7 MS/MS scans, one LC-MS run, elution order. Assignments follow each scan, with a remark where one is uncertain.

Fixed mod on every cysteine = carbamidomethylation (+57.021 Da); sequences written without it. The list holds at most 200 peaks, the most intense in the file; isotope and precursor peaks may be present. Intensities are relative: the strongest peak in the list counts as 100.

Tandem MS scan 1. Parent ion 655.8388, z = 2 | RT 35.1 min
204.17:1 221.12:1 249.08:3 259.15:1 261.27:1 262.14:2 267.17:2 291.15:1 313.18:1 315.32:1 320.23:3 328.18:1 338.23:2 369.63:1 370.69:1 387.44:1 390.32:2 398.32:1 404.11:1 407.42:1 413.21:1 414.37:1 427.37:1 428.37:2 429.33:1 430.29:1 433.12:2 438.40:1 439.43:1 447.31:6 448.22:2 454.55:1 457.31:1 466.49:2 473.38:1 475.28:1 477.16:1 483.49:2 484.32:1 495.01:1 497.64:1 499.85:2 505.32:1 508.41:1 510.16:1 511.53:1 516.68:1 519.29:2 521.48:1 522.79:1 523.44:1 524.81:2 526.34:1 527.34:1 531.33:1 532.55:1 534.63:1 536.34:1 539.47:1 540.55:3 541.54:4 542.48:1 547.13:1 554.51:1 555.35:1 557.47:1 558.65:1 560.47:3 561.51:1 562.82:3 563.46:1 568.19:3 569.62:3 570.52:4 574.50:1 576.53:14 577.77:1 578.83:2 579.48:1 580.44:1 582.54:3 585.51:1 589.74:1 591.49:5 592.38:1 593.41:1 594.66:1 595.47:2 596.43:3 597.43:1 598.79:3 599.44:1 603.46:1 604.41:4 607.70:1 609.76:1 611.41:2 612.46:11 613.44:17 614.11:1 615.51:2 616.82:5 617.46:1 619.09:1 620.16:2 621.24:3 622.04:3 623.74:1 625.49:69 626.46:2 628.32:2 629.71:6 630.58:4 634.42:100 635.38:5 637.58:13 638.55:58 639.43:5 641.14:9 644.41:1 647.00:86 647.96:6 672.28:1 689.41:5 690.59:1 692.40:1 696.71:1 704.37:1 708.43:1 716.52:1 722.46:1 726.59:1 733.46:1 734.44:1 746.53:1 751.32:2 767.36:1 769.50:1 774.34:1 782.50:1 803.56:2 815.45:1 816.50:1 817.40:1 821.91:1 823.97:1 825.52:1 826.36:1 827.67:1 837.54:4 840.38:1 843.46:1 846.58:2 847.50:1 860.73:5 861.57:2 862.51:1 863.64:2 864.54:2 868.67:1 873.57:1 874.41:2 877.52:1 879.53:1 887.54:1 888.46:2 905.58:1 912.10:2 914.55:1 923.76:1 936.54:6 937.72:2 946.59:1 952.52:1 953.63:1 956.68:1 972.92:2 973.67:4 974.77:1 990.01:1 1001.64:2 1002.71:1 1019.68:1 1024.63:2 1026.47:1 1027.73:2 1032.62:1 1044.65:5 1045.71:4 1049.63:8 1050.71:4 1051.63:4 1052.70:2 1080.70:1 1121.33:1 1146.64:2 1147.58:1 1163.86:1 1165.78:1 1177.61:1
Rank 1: EHALK(+43.01)ELGQDK, 90%
PTMs: carbamylation on K5
Stretches of unproven order: L4-K5, G8-Q9, D10-K11
Peak identities: 249.08 b2-H2O, 320.23 b3-H2O, 447.31 y4, 448.22 y4 13C, 560.47 y5, 561.51 y5 13C, 591.49 y10²⁺, 604.41 b5-H2O, 647.00 precursor-H2O²⁺, 689.41 y6, 690.59 y6 13C, 864.54 b7, 973.67 y8, 974.77 y8 13C, 1044.65 y9, 1045.71 y9 13C, 1049.63 b9, 1050.71 b9 13C

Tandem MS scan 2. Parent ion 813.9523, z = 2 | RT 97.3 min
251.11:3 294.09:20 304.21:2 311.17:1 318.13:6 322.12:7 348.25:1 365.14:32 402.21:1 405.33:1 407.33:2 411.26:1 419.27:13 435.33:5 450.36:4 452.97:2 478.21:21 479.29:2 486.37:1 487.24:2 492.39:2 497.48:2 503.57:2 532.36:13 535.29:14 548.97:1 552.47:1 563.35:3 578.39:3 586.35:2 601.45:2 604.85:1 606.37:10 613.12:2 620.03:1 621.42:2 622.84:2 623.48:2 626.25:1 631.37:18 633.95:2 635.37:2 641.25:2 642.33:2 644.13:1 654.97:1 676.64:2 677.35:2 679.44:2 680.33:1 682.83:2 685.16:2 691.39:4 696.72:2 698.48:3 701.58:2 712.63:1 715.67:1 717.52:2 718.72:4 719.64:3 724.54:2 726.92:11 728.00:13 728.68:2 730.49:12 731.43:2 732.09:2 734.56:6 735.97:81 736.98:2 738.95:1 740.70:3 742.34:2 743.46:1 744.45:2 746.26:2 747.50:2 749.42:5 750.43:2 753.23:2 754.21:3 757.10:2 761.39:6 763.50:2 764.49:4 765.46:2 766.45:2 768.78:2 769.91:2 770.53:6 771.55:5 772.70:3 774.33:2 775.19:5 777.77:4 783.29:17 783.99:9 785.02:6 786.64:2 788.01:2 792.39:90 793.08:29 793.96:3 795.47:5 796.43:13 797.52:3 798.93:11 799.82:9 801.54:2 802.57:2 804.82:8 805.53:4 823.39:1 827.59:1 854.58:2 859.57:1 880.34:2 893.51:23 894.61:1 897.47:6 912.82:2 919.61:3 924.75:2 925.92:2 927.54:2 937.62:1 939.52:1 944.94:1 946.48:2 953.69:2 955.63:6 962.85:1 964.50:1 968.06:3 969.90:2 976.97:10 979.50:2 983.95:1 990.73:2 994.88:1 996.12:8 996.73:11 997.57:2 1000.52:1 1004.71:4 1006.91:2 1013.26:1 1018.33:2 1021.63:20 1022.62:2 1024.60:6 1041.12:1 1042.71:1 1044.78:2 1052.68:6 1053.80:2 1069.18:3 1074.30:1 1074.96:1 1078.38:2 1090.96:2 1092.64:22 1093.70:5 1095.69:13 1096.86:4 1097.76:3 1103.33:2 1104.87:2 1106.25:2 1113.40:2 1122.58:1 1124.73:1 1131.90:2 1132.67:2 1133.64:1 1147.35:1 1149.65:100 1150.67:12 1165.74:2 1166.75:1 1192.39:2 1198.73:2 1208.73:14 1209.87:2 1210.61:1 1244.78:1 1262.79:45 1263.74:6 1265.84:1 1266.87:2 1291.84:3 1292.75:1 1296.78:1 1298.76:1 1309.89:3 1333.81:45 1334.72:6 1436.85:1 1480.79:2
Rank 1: (+43.01)-IHALGAQYVVITGGGK, 85%
PTMs: carbamylation on the N-terminus
Stretches of unproven order: G13-K16
Peak identities: 294.09 b2, 318.13 y4, 365.14 b3, 419.27 y5, 450.36 a4, 478.21 b4, 479.29 b4 13C, 532.36 y6, 535.29 b5, 578.39 a6, 606.37 b6, 631.37 y7, 726.92 y15-H2O²⁺, 730.49 y8, 731.43 y8 13C, 734.56 b7, 735.97 y15²⁺, 804.82 precursor-H2O²⁺, 893.51 y9, 894.61 y9 13C, 897.47 b8, 1021.63 y10, 1022.62 y10 13C, 1092.64 y11, 1093.70 y11 13C, 1095.69 b10, 1096.86 b10 13C, 1132.67 y12-NH3, 1133.64 y12-NH3 13C, 1149.65 y12, 1150.67 y12 13C, 1208.73 b11, 1209.87 b11 13C, 1262.79 y13, 1263.74 y13 13C, 1291.84 b12-H2O, 1309.89 b12, 1333.81 y14, 1334.72 y14 13C

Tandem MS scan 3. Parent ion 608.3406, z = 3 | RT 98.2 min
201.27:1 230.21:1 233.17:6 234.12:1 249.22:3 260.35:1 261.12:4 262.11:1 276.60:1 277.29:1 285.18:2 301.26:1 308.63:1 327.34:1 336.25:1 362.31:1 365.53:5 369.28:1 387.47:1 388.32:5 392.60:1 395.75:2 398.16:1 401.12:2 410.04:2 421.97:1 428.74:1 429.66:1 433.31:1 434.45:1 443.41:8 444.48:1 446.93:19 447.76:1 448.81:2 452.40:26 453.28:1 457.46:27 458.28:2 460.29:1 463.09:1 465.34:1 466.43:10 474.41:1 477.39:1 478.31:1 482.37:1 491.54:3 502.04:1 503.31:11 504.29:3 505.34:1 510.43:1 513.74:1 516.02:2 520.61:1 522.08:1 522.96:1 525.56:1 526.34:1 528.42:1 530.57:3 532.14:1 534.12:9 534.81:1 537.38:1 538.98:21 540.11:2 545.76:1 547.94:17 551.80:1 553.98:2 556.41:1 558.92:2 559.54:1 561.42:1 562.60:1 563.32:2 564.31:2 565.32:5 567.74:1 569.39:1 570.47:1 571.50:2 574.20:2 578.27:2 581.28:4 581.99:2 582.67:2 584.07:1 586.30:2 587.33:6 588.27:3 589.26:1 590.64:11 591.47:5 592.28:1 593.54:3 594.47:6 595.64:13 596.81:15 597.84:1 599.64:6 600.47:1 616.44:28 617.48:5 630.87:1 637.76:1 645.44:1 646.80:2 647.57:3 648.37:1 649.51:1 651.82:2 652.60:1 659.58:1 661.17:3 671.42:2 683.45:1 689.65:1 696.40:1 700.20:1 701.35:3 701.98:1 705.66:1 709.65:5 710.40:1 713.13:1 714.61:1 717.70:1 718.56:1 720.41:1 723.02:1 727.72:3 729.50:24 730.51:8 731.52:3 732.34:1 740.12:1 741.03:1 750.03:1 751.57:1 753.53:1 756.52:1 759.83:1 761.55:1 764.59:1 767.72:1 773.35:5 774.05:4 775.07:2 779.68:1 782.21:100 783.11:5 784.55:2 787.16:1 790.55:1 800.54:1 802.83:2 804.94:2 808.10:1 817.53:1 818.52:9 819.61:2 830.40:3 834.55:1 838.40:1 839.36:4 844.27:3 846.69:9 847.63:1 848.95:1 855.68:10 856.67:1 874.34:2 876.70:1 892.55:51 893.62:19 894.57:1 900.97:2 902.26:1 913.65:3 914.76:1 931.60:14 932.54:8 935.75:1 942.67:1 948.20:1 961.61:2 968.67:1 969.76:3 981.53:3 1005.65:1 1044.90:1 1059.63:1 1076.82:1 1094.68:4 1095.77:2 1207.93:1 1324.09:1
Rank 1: IFTERNGIYIIDLQK, 99%
PTMs: none
Stretches of unproven order: T3-G7, L13-K15
Peak identities: 233.17 a2, 261.12 b2, 388.32 y3, 446.93 y7²⁺, 457.46 b8-H2O²⁺, 466.43 b8²⁺, 503.31 y4, 504.29 y4 13C, 538.98 b9-H2O²⁺, 547.94 b9²⁺, 595.64 b10-H2O²⁺, 616.44 y5, 617.48 y5 13C, 729.50 y6, 730.51 y6 13C, 782.21 y13²⁺, 818.52 b7, 819.61 b7 13C, 846.69 y14-H2O²⁺, 855.68 y14²⁺, 892.55 y7, 893.62 y7 13C, 931.60 b8, 932.54 b8 13C, 1094.68 b9, 1095.77 b9 13C

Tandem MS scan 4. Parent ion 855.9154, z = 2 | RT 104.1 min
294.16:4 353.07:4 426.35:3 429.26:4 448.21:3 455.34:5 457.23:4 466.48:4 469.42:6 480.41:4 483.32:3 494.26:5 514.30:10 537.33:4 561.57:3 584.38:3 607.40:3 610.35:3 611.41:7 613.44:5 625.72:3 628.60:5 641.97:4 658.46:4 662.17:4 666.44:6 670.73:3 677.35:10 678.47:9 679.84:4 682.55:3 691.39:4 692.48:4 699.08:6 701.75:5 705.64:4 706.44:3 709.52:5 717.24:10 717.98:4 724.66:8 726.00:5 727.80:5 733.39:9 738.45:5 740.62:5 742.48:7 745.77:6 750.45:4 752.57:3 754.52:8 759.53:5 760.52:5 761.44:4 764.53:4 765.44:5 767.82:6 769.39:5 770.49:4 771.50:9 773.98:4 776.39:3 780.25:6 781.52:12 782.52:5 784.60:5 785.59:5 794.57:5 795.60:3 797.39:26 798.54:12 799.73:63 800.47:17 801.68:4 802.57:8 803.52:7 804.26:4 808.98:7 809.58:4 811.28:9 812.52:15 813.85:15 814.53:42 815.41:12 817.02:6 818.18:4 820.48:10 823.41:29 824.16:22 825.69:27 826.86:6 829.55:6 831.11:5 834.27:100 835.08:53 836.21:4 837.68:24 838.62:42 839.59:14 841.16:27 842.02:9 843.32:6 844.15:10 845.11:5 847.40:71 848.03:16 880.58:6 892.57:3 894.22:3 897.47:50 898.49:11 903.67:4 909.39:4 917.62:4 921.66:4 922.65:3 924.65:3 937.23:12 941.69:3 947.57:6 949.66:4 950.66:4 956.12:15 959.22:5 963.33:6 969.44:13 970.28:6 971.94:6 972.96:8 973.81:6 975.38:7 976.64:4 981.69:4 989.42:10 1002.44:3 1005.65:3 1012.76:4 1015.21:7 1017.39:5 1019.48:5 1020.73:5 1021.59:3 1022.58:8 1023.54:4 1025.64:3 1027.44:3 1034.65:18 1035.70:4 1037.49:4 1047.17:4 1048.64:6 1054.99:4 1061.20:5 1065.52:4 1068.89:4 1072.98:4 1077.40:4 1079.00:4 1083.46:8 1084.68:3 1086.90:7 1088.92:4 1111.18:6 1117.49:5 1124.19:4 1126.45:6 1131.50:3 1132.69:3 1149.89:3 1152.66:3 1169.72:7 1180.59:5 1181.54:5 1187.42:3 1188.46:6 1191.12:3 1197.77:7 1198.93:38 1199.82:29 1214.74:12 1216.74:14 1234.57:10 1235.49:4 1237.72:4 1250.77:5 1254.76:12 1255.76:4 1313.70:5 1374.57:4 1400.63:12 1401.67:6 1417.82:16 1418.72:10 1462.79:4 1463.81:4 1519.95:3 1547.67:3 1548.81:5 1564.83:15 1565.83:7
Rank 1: (+43.01)-RVVVMADGYYGYFK, 45%
Peak identities: 469.42 a4, 480.41 b4-NH3, 514.30 y4, 611.41 b5-NH3, 677.35 y5, 682.55 b6-NH3, 797.39 b7-NH3, 798.54 b7-NH3 13C, 814.53 b7, 815.41 b7 13C, 823.41 y6-NH3, 847.40 precursor-H2O²⁺, 897.47 y7, 898.49 y7 13C, 1034.65 b9, 1035.70 b9 13C, 1065.52 y9-H2O, 1083.46 y9, 1180.59 b10-NH3, 1214.74 y10, 1254.76 b11, 1255.76 b11 13C, 1313.70 y11, 1400.63 b12-NH3, 1401.67 b12-NH3 13C, 1417.82 b12, 1418.72 b12 13C, 1564.83 b13, 1565.83 b13 13C

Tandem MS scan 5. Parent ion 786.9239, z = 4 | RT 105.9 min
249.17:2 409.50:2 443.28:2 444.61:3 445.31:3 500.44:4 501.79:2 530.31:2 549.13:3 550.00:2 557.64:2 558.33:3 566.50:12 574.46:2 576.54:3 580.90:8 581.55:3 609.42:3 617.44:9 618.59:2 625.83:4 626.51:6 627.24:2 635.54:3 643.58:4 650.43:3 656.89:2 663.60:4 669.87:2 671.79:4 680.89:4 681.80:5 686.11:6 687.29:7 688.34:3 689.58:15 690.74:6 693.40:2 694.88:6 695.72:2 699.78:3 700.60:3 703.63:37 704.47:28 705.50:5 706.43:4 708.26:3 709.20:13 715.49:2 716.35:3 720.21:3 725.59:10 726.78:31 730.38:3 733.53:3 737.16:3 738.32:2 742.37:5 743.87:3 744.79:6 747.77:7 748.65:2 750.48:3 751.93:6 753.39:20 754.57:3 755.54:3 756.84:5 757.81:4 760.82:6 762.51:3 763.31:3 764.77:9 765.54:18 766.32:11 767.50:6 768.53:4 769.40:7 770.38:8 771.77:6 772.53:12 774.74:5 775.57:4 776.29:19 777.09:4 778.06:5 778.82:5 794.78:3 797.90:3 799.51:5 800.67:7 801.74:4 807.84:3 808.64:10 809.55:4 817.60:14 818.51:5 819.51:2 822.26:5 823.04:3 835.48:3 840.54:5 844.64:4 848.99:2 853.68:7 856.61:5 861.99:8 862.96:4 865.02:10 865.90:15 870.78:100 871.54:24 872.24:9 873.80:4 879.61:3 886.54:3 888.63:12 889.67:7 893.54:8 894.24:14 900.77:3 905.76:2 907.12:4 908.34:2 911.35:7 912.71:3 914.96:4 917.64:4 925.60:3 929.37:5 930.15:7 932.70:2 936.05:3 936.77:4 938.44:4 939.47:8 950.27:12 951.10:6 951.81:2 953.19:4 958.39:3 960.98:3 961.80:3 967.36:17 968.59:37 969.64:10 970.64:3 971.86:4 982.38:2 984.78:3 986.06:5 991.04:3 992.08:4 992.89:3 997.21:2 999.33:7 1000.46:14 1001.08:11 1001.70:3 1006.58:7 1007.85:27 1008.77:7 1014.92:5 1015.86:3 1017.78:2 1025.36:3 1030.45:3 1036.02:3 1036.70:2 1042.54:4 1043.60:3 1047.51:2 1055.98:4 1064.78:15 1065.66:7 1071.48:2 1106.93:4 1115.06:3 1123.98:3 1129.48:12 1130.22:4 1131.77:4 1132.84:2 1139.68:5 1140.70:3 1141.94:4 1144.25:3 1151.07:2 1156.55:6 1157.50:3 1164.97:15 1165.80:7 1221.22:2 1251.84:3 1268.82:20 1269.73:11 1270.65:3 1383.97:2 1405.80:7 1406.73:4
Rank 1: (+43.01)-LTLRVVQDGNEHPIIGLDNEALSTRNVK, 80%
Peak identities: 566.50 y10²⁺, 580.90 y16³⁺, 617.44 y5, 618.59 y5 13C, 626.51 b5, 703.63 b12²⁺, 704.47 y6, 705.50 y6 13C, 709.20 y13²⁺, 725.59 b6, 726.78 y20³⁺, 753.39 b20³⁺, 765.54 y14²⁺, 808.64 b14²⁺, 817.60 y7, 818.51 y7 13C, 853.68 b7, 865.02 b15²⁺, 870.78 y16²⁺, 888.63 y8, 889.67 y8 13C, 950.27 b17²⁺, 967.36 b26³⁺, 968.59 b8, 969.64 b8 13C, 1000.46 b27³⁺, 1007.85 b18²⁺, 1064.78 b19²⁺, 1129.48 b20²⁺, 1131.77 y10, 1132.84 y10 13C, 1139.68 b10, 1140.70 b10 13C, 1164.97 b21²⁺, 1268.82 b11, 1269.73 b11 13C, 1405.80 b12, 1406.73 b12 13C

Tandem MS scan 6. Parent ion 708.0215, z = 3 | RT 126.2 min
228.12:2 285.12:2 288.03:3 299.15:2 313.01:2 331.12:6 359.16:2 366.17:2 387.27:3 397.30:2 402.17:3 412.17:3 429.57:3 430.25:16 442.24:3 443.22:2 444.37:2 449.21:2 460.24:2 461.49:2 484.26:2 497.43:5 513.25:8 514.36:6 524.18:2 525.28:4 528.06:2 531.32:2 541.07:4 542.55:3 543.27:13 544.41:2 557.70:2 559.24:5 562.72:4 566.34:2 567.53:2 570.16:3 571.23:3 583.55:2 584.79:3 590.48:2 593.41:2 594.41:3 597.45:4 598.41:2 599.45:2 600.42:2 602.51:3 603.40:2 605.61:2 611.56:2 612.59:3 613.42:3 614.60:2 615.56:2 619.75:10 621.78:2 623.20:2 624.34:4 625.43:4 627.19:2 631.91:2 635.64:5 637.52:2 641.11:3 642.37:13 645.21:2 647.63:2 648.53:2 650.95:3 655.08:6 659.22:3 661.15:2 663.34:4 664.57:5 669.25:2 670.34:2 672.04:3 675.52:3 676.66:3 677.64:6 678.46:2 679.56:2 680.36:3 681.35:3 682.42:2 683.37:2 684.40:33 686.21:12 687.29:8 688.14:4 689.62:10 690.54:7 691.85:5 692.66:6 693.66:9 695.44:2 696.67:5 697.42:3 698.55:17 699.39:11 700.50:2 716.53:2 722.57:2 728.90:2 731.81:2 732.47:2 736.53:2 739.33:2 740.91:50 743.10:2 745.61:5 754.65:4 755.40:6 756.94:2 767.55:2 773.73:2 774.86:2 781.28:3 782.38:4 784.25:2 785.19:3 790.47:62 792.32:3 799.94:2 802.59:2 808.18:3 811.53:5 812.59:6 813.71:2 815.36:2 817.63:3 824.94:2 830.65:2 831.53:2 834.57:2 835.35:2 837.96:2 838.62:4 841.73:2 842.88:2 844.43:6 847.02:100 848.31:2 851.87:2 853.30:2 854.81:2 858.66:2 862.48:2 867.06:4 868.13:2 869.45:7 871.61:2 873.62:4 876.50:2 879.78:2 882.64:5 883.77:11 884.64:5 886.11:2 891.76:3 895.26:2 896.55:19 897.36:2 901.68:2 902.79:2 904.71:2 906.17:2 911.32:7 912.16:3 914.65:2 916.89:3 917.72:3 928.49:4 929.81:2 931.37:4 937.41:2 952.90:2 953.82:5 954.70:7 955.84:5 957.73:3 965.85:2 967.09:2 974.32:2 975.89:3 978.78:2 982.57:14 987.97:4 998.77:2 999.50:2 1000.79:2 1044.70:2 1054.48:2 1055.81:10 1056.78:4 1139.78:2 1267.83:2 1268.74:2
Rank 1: (+43.01)-DGDVLVLENVRFYPGEEK, 85%
PTMs: carbamylation on the N-terminus
Stretches of unproven order: G2-D3, N9-V10, F12-K18
Peak identities: 331.12 b3, 387.27 y3-H2O, 430.25 b4, 513.25 y8²⁺, 525.28 b5-H2O, 543.27 b5, 544.41 b5 13C, 619.75 y10²⁺, 624.34 b6-H2O, 642.37 b6, 684.40 y11²⁺, 740.91 y12²⁺, 755.40 b7, 790.47 y13²⁺, 847.02 y14²⁺, 869.45 y7, 896.55 y15²⁺, 982.57 y17²⁺

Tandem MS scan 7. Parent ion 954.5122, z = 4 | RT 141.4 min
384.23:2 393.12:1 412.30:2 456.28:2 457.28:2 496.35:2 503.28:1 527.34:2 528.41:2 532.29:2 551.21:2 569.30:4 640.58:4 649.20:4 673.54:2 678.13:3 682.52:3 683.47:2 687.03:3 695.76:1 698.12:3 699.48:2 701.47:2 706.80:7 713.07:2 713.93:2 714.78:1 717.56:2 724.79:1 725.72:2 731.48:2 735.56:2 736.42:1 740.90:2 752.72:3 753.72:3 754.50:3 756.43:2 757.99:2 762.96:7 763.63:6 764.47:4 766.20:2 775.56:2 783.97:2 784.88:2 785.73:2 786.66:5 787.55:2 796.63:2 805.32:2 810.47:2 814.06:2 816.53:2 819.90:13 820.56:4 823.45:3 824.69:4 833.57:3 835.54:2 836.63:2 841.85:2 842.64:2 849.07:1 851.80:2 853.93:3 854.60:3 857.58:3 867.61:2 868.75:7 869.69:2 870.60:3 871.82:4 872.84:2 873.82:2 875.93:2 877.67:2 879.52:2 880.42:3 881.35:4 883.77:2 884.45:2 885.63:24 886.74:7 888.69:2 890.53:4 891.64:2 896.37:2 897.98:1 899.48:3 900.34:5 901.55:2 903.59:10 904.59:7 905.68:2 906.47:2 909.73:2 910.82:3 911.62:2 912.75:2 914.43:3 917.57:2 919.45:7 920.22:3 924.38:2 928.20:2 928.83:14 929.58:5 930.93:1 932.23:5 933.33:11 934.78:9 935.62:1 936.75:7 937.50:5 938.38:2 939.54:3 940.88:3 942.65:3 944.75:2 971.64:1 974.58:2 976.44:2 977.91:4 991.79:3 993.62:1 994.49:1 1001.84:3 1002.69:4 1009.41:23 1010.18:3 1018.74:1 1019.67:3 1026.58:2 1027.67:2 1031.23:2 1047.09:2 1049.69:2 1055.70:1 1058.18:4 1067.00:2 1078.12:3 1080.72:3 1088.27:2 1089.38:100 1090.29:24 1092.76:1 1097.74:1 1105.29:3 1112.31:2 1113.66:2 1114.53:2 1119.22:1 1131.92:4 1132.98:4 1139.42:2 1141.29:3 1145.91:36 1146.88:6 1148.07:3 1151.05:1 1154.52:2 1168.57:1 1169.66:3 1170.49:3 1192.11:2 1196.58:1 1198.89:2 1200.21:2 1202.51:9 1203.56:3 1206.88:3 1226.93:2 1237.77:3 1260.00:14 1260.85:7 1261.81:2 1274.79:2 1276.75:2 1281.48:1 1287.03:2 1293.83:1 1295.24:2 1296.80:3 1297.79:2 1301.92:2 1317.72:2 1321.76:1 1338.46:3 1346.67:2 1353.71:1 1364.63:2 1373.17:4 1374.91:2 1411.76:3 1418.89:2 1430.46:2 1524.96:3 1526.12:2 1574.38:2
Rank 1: AVAIARGFVAPSGVDLICIPAFTDIQIDGEERTAIK selected as M+1, 70%; else AVAIARGFVAPSGVDLICIPAFTDIQ(+0.98)IDGEERTAIK, 20%
Peak identities for the leading candidate: 786.66 b8, 787.55 b8 13C, 819.90 b17²⁺, 885.63 b9, 886.74 b9 13C, 903.59 y8, 904.59 y8 13C, 928.83 a10, 1009.41 y18²⁺, 1089.38 y19²⁺, 1145.91 y20²⁺, 1202.51 y21²⁺, 1260.00 y22²⁺, 1296.80 b14, 1297.79 b14 13C, 1411.76 b15, 1524.96 b16, 1526.12 b16 13C

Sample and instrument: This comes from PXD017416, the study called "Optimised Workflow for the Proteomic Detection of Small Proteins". Sample origin: Bacillus subtilis subsp. subtilis str. 168. Sample conditions: strain: 168 trp+; material: cells; extract: Lys-C digest; method: LTQ Orbitrap Elite, CID. Fragmented by CID. Fragment tolerance: 0.5 m/z.